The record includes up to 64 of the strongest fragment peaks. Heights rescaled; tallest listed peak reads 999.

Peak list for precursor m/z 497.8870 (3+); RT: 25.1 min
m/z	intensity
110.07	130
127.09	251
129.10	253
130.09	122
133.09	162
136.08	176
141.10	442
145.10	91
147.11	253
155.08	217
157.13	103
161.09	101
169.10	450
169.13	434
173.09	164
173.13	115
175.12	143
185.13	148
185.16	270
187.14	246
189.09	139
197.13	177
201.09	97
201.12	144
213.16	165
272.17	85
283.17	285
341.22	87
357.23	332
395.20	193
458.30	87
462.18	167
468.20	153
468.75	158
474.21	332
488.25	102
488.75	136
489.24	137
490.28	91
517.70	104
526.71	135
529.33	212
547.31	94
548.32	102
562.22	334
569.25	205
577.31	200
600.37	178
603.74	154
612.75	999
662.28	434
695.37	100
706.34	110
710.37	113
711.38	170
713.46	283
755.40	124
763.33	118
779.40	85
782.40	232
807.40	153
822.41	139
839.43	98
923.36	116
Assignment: APVTAEC[Carbamidomethyl]GHSFC[Carbamidomethyl]R (prob. 0.99)
Mods: carbamidomethylation on C7 and carbamidomethylation on C12; Elemental formula: C61H94N20O20S2; Calculated mass: 1490.6395 Da; Precursor mass error: -0.2 ppm; Intensity explained: 35%; From protein: Tripartite motif-containing protein 72 (TRIM72, Q6ZMU5); Organism: Homo sapiens; Observed mass: 1490.639 Da
Assignments:
y(1): 175.12
y(4): 569.25
y(6): 763.33
y(7): 923.36
y(7) 2+: 462.18
y(8) 2+: 526.71
y(9) 2+: 562.22
y(10) 2+: 612.75
y(11) 2+: 662.28
y(12) 3+: 474.21
b(2): 169.10
y(8)-H2O 2+: 517.70
y(10)-H2O 2+: 603.74
a(2): 141.10
imm. H: 110.07

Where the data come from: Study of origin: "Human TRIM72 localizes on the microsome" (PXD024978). The sample originates from Homo sapiens. The study asks which vesicles human TRIM72 binds when it is overexpressed in cells. Strep-tagged human TRIM72 was expressed in HEK293T cells and affinity purified, and the microvesicle-containing size exclusion fraction was profiled by proteomics, followed by gene ontology analysis. There is one run and no group comparison. Recorded for this sample: strain: HEK293T; material: TRIM72-bound microvesicle fraction (size exclusion chromatography); genotype: overexpression of 2xStrep-tagged human TRIM72; time: 48 h after transfection; extract: streptactin affinity purification and size exclusion fraction, FASP digest. Proteolysis was carried out with trypsin. Acquired on Q Exactive with HCD.